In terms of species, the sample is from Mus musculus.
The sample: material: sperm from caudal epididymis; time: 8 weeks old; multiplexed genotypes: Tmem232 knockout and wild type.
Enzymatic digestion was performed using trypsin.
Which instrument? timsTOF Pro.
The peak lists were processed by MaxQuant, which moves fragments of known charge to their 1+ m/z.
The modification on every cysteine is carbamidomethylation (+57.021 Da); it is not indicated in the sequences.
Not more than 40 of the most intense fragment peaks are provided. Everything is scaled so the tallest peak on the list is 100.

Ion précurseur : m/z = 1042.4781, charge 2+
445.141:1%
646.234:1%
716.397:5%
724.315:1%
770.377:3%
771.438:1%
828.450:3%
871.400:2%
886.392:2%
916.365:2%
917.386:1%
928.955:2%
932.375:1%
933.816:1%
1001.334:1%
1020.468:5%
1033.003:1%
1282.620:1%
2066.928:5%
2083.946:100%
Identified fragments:
ion	m/z
y6	716.397
y12^2+	770.377
b9	916.365
y10	1282.620
precursor	2083.946
ID: SAGVDDQENWHEGKENIR
Confidence: 0.60
Other candidates: nothing close
Observed mass: 2082.942 Da